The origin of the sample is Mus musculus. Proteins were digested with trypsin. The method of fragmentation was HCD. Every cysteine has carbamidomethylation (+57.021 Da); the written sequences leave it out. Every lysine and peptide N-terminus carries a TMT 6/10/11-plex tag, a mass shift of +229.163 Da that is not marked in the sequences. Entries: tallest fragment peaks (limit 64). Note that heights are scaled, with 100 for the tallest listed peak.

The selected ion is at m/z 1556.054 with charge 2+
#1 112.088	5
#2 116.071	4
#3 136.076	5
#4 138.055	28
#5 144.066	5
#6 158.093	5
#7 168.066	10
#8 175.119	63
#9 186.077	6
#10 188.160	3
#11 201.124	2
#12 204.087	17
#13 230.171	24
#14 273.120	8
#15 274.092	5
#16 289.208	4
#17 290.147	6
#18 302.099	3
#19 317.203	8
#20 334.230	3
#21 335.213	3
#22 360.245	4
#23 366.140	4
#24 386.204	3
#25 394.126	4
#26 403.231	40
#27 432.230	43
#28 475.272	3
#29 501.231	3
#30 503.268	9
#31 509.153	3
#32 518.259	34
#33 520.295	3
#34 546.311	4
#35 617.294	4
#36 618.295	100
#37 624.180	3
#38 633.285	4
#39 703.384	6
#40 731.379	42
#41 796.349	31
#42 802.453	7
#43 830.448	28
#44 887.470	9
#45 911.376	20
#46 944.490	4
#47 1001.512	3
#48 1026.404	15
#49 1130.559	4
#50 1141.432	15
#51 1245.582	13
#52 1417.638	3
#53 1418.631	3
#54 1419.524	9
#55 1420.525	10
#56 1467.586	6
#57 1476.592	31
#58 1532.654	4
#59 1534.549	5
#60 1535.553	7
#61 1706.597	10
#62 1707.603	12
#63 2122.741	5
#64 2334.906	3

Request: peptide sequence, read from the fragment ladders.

Precursor m/z 1556.054 at 2+ works out to 3110.093 Da neutral mass.

The y series goes from the C-terminus, and its starting value is water plus a proton (19.018):
y1 175.119: +156.101 = R
y2 290.147: +115.028 = D
y3 403.231: +113.084 = L/I
y4 518.259: +115.028 = D
y5 633.285: +115.026 = D
Difference between MH+ and the last y ion: 2477.82 = a stretch that the mass alone does not identify

Series: b; read from: N-terminus; start: a proton (1.007):
b1 317.203: +316.196 = S with the terminal +229.16
b2 432.230: +115.027 = D
b3 503.268: +71.038 = A
b4 618.295: +115.027 = D
b5 731.379: +113.084 = L/I
b6 830.448: +99.069 = V
b7 887.470: +57.022 = G
b8 944.490: +57.020 = G
b9 1001.512: +57.022 = G
b10 1130.559: +129.047 = E
b11 1245.582: +115.023 = D
b13 1417.638: +172.056 = possibly D + G
b14 1532.654: +115.016 = D

Between the cleavages of b 1532.654 and y 633.285, by the precursor mass: 946.17 = a stretch that the mass alone does not identify

The steps fix SDADLVGGGED{172.056}D{946.17}DDLDR, where a mass stands for residues that they leave open. I and L are not distinguished.

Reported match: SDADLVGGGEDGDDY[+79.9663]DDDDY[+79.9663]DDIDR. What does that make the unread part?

GD weighs 172.048, for the gap of 172.056.
Y[+79.9663]DDDDY[+79.9663] weighs 946.167, for the gap of 946.17.
Whole peptide: calculated 3110.091 Da, measured 3110.093.

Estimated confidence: 99%
Marked peaks: [(112.088, "Imm-R-NH3"), (136.076, "Imm-Y"), (158.093, "y1-NH3"), (175.119, "y1"), (230.171, "tag ion"), (273.120, "y2-NH3"), (289.208, "a1"), (290.147, "y2"), (302.099, "int. DAD"), (317.203, "b1"), (386.204, "y3-NH3"), (403.231, "y3"), (432.230, "b2"), (475.272, "a3"), (501.231, "y4-NH3"), (503.268, "b3"), (518.259, "y4"), (618.295, "b4"), (633.285, "y5"), (703.384, "a5"), (731.379, "b5"), (802.453, "a6"), (830.448, "b6"), (887.470, "b7"), (944.490, "b8"), (1001.512, "b9"), (1130.559, "b10"), (1245.582, "b11"), (1417.638, "b13"), (1418.631, "b13+i"), (1532.654, "b14")]